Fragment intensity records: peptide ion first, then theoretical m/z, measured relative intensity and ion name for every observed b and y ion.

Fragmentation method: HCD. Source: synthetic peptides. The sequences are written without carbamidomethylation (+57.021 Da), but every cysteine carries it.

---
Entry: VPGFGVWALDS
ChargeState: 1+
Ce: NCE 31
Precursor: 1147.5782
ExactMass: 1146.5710
data:
  - [254.1499, 6, "b3+"]
  - [401.2183, 7, "b4+"]
  - [458.2398, 100, "b5+"]
  - [557.3082, 42, "b6+"]
  - [591.2773, 7, "y5+"]
  - [743.3875, 24, "b7+"]
  - [814.4246, 41, "b8+"]
  - [927.5087, 19, "b9+"]
  - [1042.5356, 13, "b10+"]
  - [1048.5098, 23, "y10+"]

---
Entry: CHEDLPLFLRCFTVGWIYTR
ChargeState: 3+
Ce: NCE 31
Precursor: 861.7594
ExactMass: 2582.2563
data:
  - [175.1190, 11, "y1+"]
  - [298.0968, 95, "b2+"]
  - [427.1394, 28, "b3+"]
  - [439.2299, 2, "y3+"]
  - [542.1664, 28, "b4+"]
  - [552.3140, 1, "y4+"]
  - [641.3240, 2, "b10++"]
  - [655.2504, 24, "b5+"]
  - [729.8692, 6, "y11++"]
  - [738.3933, 1, "y5+"]
  - [786.4112, 6, "y12++"]
  - [794.8736, 1, "b12++"]
  - [795.4148, 12, "y6+"]
  - [859.9454, 7, "y13++"]
  - [865.3873, 3, "b7+"]
  - [894.4832, 6, "y7+"]
  - [916.4874, 4, "y14++"]
  - [923.4424, 4, "b15++"]
  - [965.0138, 100, "y15++"]
  - [995.5309, 6, "y8+"]
  - [1021.5558, 57, "y16++"]
  - [1079.0693, 56, "y17++"]
  - [1142.5994, 3, "y9+"]
  - [1143.5906, 94, "y18++"]
  - [1302.6300, 4, "y10+"]

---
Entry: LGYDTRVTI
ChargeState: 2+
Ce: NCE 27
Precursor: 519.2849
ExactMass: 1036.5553
data:
  - [132.1019, 10, "y1+"]
  - [171.1128, 27, "b2+"]
  - [233.1496, 15, "y2+"]
  - [334.1761, 5, "b3+"]
  - [353.6796, 2, "b6++"]
  - [403.2138, 3, "b7++"]
  - [434.2322, 18, "y7++"]
  - [449.2031, 6, "b4+"]
  - [453.7376, 11, "b8++"]
  - [462.7429, 2, "y8++"]
  - [488.3191, 6, "y4+"]
  - [589.3668, 41, "y5+"]
  - [704.3937, 57, "y6+"]
  - [706.3519, 6, "b6+"]
  - [805.4203, 13, "b7+"]
  - [867.4570, 47, "y7+"]
  - [906.4680, 13, "b8+"]
  - [924.4785, 100, "y8+"]

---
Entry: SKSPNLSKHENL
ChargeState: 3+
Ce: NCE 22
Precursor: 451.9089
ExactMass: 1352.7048
data:
  - [132.1019, 6, "y1+"]
  - [216.1343, 16, "b2+"]
  - [246.1448, 4, "y2+"]
  - [257.6346, 3, "b5++"]
  - [303.1663, 3, "b3+"]
  - [314.1767, 2, "b6++"]
  - [357.6927, 1, "b7++"]
  - [364.1903, 1, "y6++"]
  - [420.7323, 2, "y7++"]
  - [477.7538, 1, "y8++"]
  - [490.2696, 4, "b9++"]
  - [512.2463, 2, "y4+"]
  - [514.2620, 7, "b5+"]
  - [526.2802, 12, "y9++"]
  - [554.7909, 10, "b10++"]
  - [569.7962, 100, "y10++"]
  - [611.8124, 16, "b11++"]
  - [627.3461, 2, "b6+"]
  - [633.8437, 2, "y11++"]
  - [640.3413, 3, "y5+"]
  - [727.3734, 8, "y6+"]
  - [840.4574, 2, "y7+"]

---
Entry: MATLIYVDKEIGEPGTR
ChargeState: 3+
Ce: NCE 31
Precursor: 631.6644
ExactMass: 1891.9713
data:
  - [175.1190, 11, "y1+"]
  - [203.0849, 44, "b2+"]
  - [215.6241, 10, "y4++"]
  - [276.1666, 1, "y2+"]
  - [304.1326, 39, "b3+"]
  - [333.1881, 6, "y3+"]
  - [417.2166, 14, "b4+"]
  - [430.2408, 100, "y4+"]
  - [493.7669, 17, "y9++"]
  - [530.3007, 6, "b5+"]
  - [551.2804, 19, "y10++"]
  - [559.2834, 9, "y5+"]
  - [600.8146, 27, "y11++"]
  - [616.3049, 89, "y6+"]
  - [682.3463, 86, "y12++"]
  - [693.3640, 2, "b6+"]
  - [729.3890, 48, "y7+"]
  - [738.8883, 61, "y13++"]
  - [792.4324, 2, "b7+"]
  - [795.4303, 23, "y14++"]
  - [845.9542, 43, "y15++"]
  - [858.4316, 38, "y8+"]
  - [881.4727, 24, "y16++"]
  - [986.5266, 17, "y9+"]
  - [1101.5535, 31, "y10+"]
  - [1164.5969, 5, "b10+"]
  - [1200.6219, 16, "y11+"]
  - [1363.6852, 14, "y12+"]
  - [1476.7693, 2, "y13+"]

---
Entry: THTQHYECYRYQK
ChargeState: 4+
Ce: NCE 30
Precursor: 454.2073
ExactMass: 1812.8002
data:
  - [147.1128, 36, "y1+"]
  - [239.1139, 80, "b2+"]
  - [275.1714, 5, "y2+"]
  - [303.1432, 28, "b5++"]
  - [340.1616, 12, "b3+"]
  - [384.6748, 9, "b6++"]
  - [403.8501, 6, "y8+++"]
  - [438.2347, 6, "y3+"]
  - [449.1961, 16, "b7++"]
  - [449.5364, 33, "y9+++"]
  - [459.2185, 25, "y6++"]
  - [459.5315, 17, "b10+++"]
  - [468.2201, 14, "b4+"]
  - [513.8860, 22, "b11+++"]
  - [523.7398, 42, "y7++"]
  - [525.9052, 42, "y11+++"]
  - [556.5721, 17, "b12+++"]
  - [571.5914, 28, "y12+++"]
  - [594.3358, 5, "y4+"]
  - [605.2791, 100, "b5+"]
  - [673.8010, 66, "y9++"]
  - [757.3992, 11, "y5+"]
  - [788.3541, 11, "y11++"]
  - [917.4298, 19, "y6+"]
  - [1046.4724, 14, "y7+"]
  - [1209.5358, 5, "y8+"]

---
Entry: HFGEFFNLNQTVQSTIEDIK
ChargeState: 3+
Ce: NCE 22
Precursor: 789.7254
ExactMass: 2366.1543
data:
  - [147.1128, 21, "y1+"]
  - [260.1969, 15, "y2+"]
  - [375.2238, 11, "y3+"]
  - [440.1928, 12, "b7++"]
  - [467.2480, 16, "y8++"]
  - [496.7349, 16, "b8++"]
  - [504.2664, 18, "y4+"]
  - [516.7822, 16, "y9++"]
  - [617.3505, 14, "y5+"]
  - [617.7856, 49, "b10++"]
  - [618.2671, 24, "b5+"]
  - [631.3353, 11, "y11++"]
  - [668.3094, 61, "b11++"]
  - [717.8437, 14, "b12++"]
  - [765.3355, 25, "b6+"]
  - [781.8730, 12, "b13++"]
  - [805.4302, 73, "y7+"]
  - [879.3784, 49, "b7+"]
  - [933.4888, 100, "y8+"]
  - [992.4625, 44, "b8+"]
  - [1032.5571, 61, "y9+"]
  - [1106.5054, 21, "b9+"]
  - [1133.6049, 51, "y10+"]
  - [1234.5640, 15, "b10+"]
  - [1261.6635, 18, "y11+"]
  - [1335.6117, 20, "b11+"]
  - [1375.7063, 15, "y12+"]
  - [1434.6801, 17, "b12+"]

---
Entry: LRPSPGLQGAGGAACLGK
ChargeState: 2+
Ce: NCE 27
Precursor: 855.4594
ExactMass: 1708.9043
data:
  - [147.1128, 32, "y1+"]
  - [204.1343, 100, "y2+"]
  - [270.1924, 75, "b2+"]
  - [317.2183, 65, "y3+"]
  - [454.2773, 24, "b4+"]
  - [477.2490, 68, "y4+"]
  - [548.2861, 30, "y5+"]
  - [617.3386, 22, "b14++"]
  - [697.3539, 68, "b15++"]
  - [720.8668, 27, "y16++"]
  - [721.4355, 17, "b7+"]
  - [753.8959, 27, "b16++"]
  - [782.4067, 29, "b17++"]
  - [989.4833, 29, "y11+"]
  - [1162.6327, 25, "b13+"]
  - [1233.6698, 67, "b14+"]
  - [1393.7004, 75, "b15+"]
  - [1440.7263, 84, "y16+"]

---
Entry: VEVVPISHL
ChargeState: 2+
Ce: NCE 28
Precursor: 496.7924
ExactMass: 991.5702
data:
  - [229.1183, 72, "b2+"]
  - [269.1608, 12, "y2+"]
  - [283.6685, 11, "y5++"]
  - [328.1867, 44, "b3+"]
  - [356.1928, 17, "y3+"]
  - [427.2551, 4, "b4+"]
  - [469.2769, 2, "y4+"]
  - [566.3297, 100, "y5+"]
  - [665.3981, 27, "y6+"]
  - [764.4665, 34, "y7+"]
  - [893.5091, 8, "y8+"]